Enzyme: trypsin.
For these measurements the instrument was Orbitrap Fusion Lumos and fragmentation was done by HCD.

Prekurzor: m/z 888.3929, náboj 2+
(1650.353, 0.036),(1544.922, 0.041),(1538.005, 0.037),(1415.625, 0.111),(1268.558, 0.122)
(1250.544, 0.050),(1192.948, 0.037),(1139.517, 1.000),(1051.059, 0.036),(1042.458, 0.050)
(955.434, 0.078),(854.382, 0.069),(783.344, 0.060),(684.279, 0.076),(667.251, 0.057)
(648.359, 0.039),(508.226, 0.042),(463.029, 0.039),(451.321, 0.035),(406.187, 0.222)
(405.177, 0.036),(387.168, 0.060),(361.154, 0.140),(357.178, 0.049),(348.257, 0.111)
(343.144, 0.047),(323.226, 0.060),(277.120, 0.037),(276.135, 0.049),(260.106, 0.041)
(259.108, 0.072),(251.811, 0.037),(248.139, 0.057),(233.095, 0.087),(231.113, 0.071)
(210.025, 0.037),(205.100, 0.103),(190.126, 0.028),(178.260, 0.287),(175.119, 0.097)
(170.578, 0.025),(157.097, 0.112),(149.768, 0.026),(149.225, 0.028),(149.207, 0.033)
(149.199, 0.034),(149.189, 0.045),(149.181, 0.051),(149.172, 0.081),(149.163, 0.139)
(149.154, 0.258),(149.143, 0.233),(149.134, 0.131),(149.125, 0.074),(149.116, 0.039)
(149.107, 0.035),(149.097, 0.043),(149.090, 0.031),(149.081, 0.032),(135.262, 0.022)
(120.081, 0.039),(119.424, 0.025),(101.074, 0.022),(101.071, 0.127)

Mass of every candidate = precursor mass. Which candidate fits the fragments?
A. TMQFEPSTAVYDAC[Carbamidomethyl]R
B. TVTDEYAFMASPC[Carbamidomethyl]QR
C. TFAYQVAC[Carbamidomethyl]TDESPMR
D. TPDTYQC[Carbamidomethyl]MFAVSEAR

Chosen: A (TMQFEPSTAVYDAC[Carbamidomethyl]R).

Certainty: firm, 99%
Labelled peaks:
101.071	imm. Q
120.081	imm. F
175.119	y1
205.100	a2
233.095	b2
248.139	QF-CO internal
259.108	FE-H2O internal
260.106	MQ internal
276.135	QF internal
277.120	FE internal
343.144	b3-H2O
357.178	PSTA internal
361.154	b3
387.168	QFE-H2O internal
405.177	QFE internal
406.187	y3
508.226	b4
667.251	y5-NH3
684.279	y5
783.344	y6
854.382	y7
955.434	y8
1042.458	y9
1139.517	y10
1250.544	y11-H2O
1268.558	y11
1415.625	y12